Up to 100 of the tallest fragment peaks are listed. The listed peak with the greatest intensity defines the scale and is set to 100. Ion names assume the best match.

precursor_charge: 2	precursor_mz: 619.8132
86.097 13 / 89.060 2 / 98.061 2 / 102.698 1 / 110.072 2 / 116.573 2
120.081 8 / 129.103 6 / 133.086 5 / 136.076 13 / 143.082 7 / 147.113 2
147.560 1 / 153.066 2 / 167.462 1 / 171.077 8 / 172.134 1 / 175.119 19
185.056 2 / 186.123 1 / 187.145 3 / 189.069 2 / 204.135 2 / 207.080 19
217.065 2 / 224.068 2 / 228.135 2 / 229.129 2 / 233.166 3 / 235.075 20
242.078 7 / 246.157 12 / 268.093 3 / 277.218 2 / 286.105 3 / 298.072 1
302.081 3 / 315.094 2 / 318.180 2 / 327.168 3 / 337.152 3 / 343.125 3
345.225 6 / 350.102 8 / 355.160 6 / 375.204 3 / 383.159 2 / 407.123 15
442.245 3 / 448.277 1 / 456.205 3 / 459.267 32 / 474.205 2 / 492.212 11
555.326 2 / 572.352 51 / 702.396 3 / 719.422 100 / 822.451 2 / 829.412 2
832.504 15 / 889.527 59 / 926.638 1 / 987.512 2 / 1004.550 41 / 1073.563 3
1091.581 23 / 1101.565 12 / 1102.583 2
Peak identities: imm L/I (86.097), imm F (120.081), b2-CH4SO (171.077), y1 (175.119), a2 (207.080), b2-H2O (217.065), internal LN (228.135), y2-NH3 (229.129), b2 (235.075), y2 (246.157), b3-CH4SO (286.105), internal GLF (318.180), b4-CH4SO (343.125), y3 (345.225), b3 (350.102), internal FLN (375.204), b4 (407.123), y4-NH3 (442.245), y4 (459.267), y5-NH3 (555.326), y5 (572.352), y6-NH3 (702.396), y6 (719.422), y7 (832.504), y8 (889.527), y9 (1004.550), y10 (1091.581)
Interpretation: M(+15.99)SDGLFLNVAR
Confidence in the match: 99%
Chemical formula: C53H87N15O17S
Precursor mass error: -0.5 ppm
Intensity explained: 78%
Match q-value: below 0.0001
Measured neutral mass: 1237.612 Da

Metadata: Sample source (organism): Verticillium dahliae JR2. Sample conditions: strain: JR2; material: mycelium; medium: potato dextrose medium; time: 72 h growth; extract: GFP-Trap affinity pull-down. Peptides were produced with trypsin as the protease. Instrument | Q Exactive HF. Fragment peaks have been charge-reduced to 1+ wherever their charge could be determined.